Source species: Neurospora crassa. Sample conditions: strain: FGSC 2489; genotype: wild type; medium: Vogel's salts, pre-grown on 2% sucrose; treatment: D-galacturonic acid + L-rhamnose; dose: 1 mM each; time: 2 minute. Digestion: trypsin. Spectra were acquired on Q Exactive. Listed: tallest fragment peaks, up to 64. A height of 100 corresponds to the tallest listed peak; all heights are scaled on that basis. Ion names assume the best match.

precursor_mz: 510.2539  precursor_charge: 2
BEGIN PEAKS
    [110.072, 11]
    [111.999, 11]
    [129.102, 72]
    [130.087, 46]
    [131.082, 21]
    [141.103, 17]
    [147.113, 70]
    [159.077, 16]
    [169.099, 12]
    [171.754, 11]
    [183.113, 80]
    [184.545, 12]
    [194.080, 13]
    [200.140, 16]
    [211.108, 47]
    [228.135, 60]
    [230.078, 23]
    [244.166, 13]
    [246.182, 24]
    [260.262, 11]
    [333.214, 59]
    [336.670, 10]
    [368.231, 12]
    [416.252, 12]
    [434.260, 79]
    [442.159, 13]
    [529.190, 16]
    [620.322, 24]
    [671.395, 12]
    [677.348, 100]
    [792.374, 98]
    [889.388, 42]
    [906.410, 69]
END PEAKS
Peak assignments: 147.113 [y1]; 246.182 [y2]; 333.214 [y3]; 434.260 [y4]; 620.322 [y6]; 677.348 [y7]; 792.374 [y8]; 906.410 [y9]; 228.135 [b2]; 129.102 [y1-H2O]; 130.087 [y1-NH3]; 416.252 [y4-H2O]; 889.388 [y9-NH3]; 211.108 [b2-NH3]; 200.140 [a2]; 230.078 [internal ND]
Best candidate: LNDGGETSVK, very high, 99%
Monoisotopic mass: 1018.4931 Da | Mass error: +0.1 ppm | Intensity explained: 74% | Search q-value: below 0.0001 | From protein: Dihydrolipoyl dehydrogenase (NCU02407, Q7S477)